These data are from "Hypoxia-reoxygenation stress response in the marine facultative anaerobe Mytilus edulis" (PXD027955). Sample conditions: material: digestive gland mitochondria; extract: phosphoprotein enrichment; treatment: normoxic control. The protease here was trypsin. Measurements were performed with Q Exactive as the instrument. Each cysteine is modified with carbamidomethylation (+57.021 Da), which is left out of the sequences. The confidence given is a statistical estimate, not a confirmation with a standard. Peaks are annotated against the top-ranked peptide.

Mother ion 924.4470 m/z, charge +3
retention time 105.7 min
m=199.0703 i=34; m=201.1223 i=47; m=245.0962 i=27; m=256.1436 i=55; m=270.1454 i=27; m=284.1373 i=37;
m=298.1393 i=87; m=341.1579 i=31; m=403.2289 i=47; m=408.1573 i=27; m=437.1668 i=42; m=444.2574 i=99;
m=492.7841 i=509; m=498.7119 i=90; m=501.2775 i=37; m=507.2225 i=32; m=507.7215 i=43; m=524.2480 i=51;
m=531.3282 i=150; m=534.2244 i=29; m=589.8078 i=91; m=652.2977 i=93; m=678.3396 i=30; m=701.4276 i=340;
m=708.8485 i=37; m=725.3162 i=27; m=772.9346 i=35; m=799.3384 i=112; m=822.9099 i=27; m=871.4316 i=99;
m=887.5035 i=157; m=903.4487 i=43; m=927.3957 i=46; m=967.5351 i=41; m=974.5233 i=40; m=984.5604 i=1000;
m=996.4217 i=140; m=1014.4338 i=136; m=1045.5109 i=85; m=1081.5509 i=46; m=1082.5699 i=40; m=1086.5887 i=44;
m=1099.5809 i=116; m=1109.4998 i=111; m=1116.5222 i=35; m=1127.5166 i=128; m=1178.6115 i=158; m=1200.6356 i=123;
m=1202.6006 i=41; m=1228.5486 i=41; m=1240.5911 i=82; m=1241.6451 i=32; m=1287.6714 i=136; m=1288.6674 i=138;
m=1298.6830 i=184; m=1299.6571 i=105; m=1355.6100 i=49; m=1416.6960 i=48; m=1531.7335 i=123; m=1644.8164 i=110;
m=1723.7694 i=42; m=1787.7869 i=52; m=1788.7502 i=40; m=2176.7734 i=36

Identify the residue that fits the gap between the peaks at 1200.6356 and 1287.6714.
The step is 87.0358; serine (S) has residue mass 87.0320 and matches it.

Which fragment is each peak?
{"403.2289": "y3 +VER", "531.3282": "y4 +K", "701.4276": "y6 +GI", "887.5035": "y7 +W", "444.2574": "y7^2", "984.5604": "y8 +P", "492.7841": "y8^2", "1099.5809": "y9 +D", "1200.6356": "y10 +T", "1287.6714": "y11 +S", "1416.6960": "y12 +E", "708.8485": "y12^2", "1531.7335": "y13 +D", "1644.8164": "y14 +L", "822.9099": "y14^2", "524.2480": "b5", "652.2977": "b6 +Q", "799.3384": "b7 +M(ox)", "927.3957": "b8 +Q", "1014.4338": "b9 +S", "507.7215": "b9^2", "1127.5166": "b10 +I", "1240.5911": "b11 +L", "1355.6100": "b12 +D", "1787.7869": "b16", "967.5351": "y8-17", "1082.5699": "y9-17", "298.1393": "b3-18", "996.4217": "b9-18", "498.7119": "b9-18^2", "1109.4998": "b10-18", "1723.7694": "b16-64", "201.1223": "int SI", "256.1436": "int PW-28", "284.1373": "int PW", "341.1579": "int PWG", "1288.6674": "y11 13C"}

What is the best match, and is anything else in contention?
DSIAHQM(ox)QSILDESTDPWGIKVER
ID confidence: confident, 99%

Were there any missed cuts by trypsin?
The count is 1, after K21.

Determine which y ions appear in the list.
y3, y4, y6, y7, y8, y9, y10, y11, y12, y13 and y14.